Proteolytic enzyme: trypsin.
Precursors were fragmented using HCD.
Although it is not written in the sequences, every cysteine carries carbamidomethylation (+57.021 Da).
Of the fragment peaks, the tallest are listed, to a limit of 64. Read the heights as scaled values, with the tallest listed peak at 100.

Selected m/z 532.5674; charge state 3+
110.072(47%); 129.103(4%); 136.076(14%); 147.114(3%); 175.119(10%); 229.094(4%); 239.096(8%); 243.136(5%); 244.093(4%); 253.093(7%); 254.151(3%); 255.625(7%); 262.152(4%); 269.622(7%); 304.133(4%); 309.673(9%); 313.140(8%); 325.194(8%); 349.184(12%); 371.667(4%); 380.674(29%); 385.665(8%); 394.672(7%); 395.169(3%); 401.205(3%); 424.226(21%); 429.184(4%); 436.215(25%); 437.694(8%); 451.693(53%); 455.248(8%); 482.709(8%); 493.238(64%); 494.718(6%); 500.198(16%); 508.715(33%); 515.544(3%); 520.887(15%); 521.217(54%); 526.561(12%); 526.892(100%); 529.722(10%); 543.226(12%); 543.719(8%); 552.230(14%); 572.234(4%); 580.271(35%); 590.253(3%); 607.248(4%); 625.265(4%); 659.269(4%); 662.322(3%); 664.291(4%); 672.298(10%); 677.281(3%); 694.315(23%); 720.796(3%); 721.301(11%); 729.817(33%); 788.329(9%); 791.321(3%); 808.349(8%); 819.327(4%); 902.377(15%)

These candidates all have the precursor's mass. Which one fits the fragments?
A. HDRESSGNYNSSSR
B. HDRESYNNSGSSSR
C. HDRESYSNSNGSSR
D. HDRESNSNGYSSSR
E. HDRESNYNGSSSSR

Best fit: B

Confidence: almost certain
Annotated peaks:
* 110.072 = H immonium
* 136.076 = Y immonium
* 175.119 = y_1
* 229.094 = int(NN)
* 253.093 = b_2
* 262.152 = y_2
* 269.622 = b_4²⁺
* 304.133 = b_5-H2O²⁺
* 313.140 = b_5²⁺
* 349.184 = y_3
* 385.665 = b_6-H2O²⁺
* 394.672 = b_6²⁺
* 436.215 = y_4
* 451.693 = b_7²⁺
* 493.238 = y_5
* 500.198 = b_8-NH3²⁺
* 508.715 = b_8²⁺
* 521.217 = b_4-NH3
* 526.561 = p-H2O³⁺
* 526.892 = p-NH3³⁺
* 529.722 = y_10²⁺
* 543.226 = b_9-H2O²⁺
* 543.719 = b_9-NH3²⁺
* 552.230 = b_9²⁺
* 572.234 = b_10-NH3²⁺
* 580.271 = y_6
* 625.265 = b_5
* 659.269 = b_12-NH3²⁺
* 672.298 = y_12²⁺
* 677.281 = y_7-NH3
* 694.315 = y_7
* 721.301 = y_13-NH3²⁺
* 729.817 = y_13²⁺
* 788.329 = b_6
* 791.321 = y_8-NH3
* 808.349 = y_8
* 902.377 = b_7